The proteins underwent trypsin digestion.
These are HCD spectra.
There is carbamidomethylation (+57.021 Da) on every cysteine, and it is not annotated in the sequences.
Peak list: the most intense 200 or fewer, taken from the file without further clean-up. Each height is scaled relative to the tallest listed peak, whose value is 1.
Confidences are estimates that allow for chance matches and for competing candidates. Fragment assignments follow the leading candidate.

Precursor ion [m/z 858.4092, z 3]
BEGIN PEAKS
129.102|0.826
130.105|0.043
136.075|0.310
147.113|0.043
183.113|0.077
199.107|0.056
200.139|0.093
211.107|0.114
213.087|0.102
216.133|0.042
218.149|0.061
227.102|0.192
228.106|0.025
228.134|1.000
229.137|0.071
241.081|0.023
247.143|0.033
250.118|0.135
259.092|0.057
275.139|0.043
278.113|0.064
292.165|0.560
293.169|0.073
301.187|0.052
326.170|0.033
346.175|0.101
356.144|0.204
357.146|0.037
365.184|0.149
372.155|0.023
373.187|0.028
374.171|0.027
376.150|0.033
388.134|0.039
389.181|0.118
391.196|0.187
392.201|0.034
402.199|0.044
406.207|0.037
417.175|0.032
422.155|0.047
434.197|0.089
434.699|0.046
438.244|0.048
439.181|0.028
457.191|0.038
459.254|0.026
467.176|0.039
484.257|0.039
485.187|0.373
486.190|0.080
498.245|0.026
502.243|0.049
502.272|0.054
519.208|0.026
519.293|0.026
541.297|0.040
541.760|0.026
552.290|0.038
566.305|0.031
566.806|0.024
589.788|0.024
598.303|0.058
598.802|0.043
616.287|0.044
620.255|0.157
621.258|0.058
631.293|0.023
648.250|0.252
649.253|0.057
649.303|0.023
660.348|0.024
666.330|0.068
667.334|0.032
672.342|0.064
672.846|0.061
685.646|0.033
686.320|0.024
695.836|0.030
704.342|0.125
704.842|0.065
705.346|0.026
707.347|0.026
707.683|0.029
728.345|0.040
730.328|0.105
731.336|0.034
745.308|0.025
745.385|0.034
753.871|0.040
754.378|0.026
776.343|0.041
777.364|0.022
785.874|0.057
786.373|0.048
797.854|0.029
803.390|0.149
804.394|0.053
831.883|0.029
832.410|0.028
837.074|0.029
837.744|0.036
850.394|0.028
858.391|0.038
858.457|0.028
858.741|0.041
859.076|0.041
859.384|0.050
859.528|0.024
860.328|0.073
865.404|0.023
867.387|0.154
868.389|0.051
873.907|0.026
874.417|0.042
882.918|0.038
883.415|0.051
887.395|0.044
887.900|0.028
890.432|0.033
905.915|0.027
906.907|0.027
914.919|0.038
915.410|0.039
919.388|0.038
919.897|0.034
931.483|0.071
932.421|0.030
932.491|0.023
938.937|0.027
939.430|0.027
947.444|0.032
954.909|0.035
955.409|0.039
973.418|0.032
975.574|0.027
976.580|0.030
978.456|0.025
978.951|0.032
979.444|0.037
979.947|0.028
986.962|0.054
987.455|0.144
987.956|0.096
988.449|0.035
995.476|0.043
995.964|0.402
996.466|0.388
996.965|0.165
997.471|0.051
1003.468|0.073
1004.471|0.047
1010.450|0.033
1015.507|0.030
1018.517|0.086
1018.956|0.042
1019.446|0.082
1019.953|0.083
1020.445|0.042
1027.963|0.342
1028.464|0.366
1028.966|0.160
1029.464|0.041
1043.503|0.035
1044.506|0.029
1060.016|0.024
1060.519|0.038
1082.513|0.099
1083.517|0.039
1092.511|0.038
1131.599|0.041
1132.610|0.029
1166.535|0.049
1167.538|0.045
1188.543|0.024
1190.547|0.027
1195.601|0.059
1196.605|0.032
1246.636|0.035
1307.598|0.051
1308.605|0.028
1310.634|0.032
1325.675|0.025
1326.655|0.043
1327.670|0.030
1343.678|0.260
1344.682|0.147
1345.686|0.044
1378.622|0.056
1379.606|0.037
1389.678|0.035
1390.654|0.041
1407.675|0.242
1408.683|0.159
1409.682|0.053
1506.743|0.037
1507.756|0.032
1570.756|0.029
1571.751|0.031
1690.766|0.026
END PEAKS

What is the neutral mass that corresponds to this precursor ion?
2572.206 Da, i.e. (m/z − 1.00728) × 3.

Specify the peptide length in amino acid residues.
Residues: 21.

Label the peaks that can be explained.
147.113 [y1 +K], 218.149 [y2 +A], 365.184 [y3 +M[Oxidation]], 502.243 [y4 +H], 616.287 [y5 +N], 730.328 [y6 +N], 867.387 [y7 +H], 434.197 [y7^2], 995.476 [y8 +K], 498.245 [y8^2], 1082.513 [y9 +S], 541.760 [y9^2], 1195.601 [y10 +L], 598.303 [y10^2], 1310.634 [y11 +D], 1407.675 [y12 +P], 704.342 [y12^2], 785.874 [y13^2 +Y], 850.394 [y14^2 +E], 914.919 [y15^2 +E], 1027.963 [y17^2 +PE], 728.345 [y18^3 +K], 228.134 [b2 +LN], 391.196 [b3 +Y], 519.293 [b4 +K], 745.385 [b6 +PE], 1003.468 [b8 +EE], 1166.535 [b9 +Y], 1378.622 [b11 +PD], 129.102 [y1-H2O], 301.187 [y3-CH4SO], 438.244 [y4-CH4SO], 552.290 [y5-CH4SO], 666.330 [y6-CH4SO], 803.390 [y7-CH4SO], 402.199 [y7-CH4SO^2], 931.483 [y8-CH4SO], 978.456 [y8-NH3], 1018.517 [y9-CH4SO], 1131.599 [y10-CH4SO], 566.305 [y10-CH4SO^2], 589.788 [y10-NH3^2], 1343.678 [y12-CH4SO], 1389.678 [y12-H2O], 1390.654 [y12-NH3], 672.342 [y12-CH4SO^2], 695.836 [y12-NH3^2], 1506.743 [y13-CH4SO], 753.871 [y13-CH4SO^2], 777.364 [y13-NH3^2], 882.918 [y15-CH4SO^2], 905.915 [y15-H2O^2], 995.964 [y17-CH4SO^2], 1018.956 [y17-H2O^2], 1019.446 [y17-NH3^2], 211.107 [b2-NH3], 373.187 [b3-H2O], 374.171 [b3-NH3], 200.139 [a2], 837.074 [parent-CH4SO^3], 326.170 [internal-PDL], 356.144 [internal-PEE], 376.150 [internal-YPD], 388.134 [internal-EEE], 406.207 [internal-NYK], 422.155 [internal-EEY], 485.187 [internal-PEEE], 519.208 [internal-EEYP], 541.297 [internal-PDLSK], 648.250 [internal-PEEEY], 136.075 [Imm-Y], 130.105 [y1-H2O iso1], 229.137 [b2 iso1], 357.146 [internal-PEE iso1], 392.201 [b3 iso1], 434.699 [y7^2 iso1], 486.190 [internal-PEEE iso1], 566.806 [y10-CH4SO^2 iso1], 598.802 [y10^2 iso1], 649.253 [internal-PEEEY iso1], 667.334 [y6-CH4SO iso1], 672.846 [y12-CH4SO^2 iso1], 704.842 [y12^2 iso1], 705.346 [y12^2 iso2], 731.336 [y6 iso1], 754.378 [y13-CH4SO^2 iso1], 786.373 [y13^2 iso1], 804.394 [y7-CH4SO iso1], 868.389 [y7 iso1], 883.415 [y15-CH4SO^2 iso1], 932.491 [y8-CH4SO iso1], 996.466 [y17-CH4SO^2 iso1], 996.965 [y17-CH4SO^2 iso2], 997.471 [y17-CH4SO^2 iso3], 1004.471 [b8 iso1], 1019.953 [y17-NH3^2 iso1], 1020.445 [y17-NH3^2 iso2], 1028.464 [y17^2 iso1], 1028.966 [y17^2 iso2], 1029.464 [y17^2 iso3], 1083.517 [y9 iso1], 1132.610 [y10-CH4SO iso1], 1167.538 [b9 iso1], 1196.605 [y10 iso1], 1344.682 [y12-CH4SO iso1], 1345.686 [y12-CH4SO iso2], 1408.683 [y12 iso1], 1409.682 [y12 iso2], 1507.756 [y13-CH4SO iso1]

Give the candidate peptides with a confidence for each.
LNYKPEEEYPDLSKHNNHM[Oxidation]AK
Match confidence: high, 99%